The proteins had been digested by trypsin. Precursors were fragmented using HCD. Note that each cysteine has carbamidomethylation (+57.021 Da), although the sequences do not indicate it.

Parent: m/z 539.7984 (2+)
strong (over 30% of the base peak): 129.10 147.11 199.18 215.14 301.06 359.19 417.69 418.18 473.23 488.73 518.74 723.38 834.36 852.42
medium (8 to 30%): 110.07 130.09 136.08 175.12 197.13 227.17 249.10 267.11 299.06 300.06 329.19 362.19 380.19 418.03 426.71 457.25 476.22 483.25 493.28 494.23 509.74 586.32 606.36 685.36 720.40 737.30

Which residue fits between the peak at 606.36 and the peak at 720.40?
The distance between the peaks is 114.04, which fits the residue mass of asparagine (N), 114.04.

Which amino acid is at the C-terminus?
The residue is lysine (K).

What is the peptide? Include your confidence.
LIEHINPDK, 99%

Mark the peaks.
147.11 (y1), 359.19 (y3), 473.23 (y4), 586.32 (y5), 723.38 (y6), 362.19 (y6 2+), 852.42 (y7), 426.71 (y7 2+), 483.25 (y8 2+), 227.17 (b2), 493.28 (b4), 606.36 (b5), 720.40 (b6), 129.10 (y1-H2O), 130.09 (y1-NH3), 199.18 (a2), 249.10 (int(EH-H2O)), 267.11 (int(EH)), 380.19 (int(IEH)), 494.23 (int(EHIN)), 110.07 (immonium H)

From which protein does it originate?
Dynein axonemal heavy chain 1 (DNAH1, Q9P2D7), residues 3745 to 3753.

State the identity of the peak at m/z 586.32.
For m/z 586.32, the assignment is y5: the last 5 residues (INPDK), charge 1+.

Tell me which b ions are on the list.
b2, b4, b5 and b6.

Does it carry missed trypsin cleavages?
No, none.